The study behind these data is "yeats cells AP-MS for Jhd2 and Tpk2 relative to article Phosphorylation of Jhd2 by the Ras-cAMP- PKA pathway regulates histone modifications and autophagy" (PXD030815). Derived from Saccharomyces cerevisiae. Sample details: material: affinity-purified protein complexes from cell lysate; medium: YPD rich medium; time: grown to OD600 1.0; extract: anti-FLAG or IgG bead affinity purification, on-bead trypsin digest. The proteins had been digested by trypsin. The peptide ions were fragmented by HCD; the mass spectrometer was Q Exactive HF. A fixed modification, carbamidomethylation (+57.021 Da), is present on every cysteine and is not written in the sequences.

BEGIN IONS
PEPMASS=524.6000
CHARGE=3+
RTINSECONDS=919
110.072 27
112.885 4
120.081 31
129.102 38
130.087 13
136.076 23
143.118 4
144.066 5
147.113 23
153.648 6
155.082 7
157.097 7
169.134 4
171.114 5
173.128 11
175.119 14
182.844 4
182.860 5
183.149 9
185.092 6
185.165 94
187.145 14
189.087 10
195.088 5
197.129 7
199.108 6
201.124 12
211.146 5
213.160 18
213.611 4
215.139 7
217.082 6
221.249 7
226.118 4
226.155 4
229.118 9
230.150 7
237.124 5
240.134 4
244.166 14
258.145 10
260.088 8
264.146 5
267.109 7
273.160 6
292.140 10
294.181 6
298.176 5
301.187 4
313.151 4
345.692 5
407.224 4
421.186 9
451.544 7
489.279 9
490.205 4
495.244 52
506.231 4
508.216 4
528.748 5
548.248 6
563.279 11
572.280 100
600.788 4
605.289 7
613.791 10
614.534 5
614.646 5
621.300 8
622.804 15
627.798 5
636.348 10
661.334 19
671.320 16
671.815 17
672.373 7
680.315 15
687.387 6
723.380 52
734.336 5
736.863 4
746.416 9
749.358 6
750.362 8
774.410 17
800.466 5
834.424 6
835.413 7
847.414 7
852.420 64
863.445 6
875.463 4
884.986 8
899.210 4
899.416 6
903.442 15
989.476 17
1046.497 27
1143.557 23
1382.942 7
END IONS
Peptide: VIDTPGHESFSNLR, probability 0.99
Mods: none; Formula: C68H106N20O23; Calculated monoisotopic mass: 1570.7740 Da; Explained intensity: 57%; Cleavages seen: 11 of 13; Taxon: Saccharomyces cerevisiae; Specificity: one end was not made by the enzyme; Residues the ladder does not order: S11-L13
Interpreted peaks: 572.280 = y10^2+, 185.165 = a2, 852.420 = y7, 495.244 = y8^2+, 723.380 = y6, 120.081 = imm(F), 110.072 = imm(H), 1046.497 = y9, 1143.557 = y10, 213.160 = b2, 989.476 = y8, 671.320 = y12-18^2+, 680.315 = y12^2+, 622.804 = y11^2+, 175.119 = y1, 201.124 = internal ID-28, 563.279 = y10-18^2+, 613.791 = y11-18^2+, 292.140 = internal PGH, 636.348 = y5, 189.087 = internal DT-28, 489.279 = y4, 229.118 = internal ID, 421.186 = internal PGHE, 155.082 = internal PG, 267.109 = internal HE, 217.082 = internal DT, 199.108 = internal TP, 171.114 = internal TP-28, 195.088 = internal GH, 508.216 = internal PGHES, 736.863 = y13^2+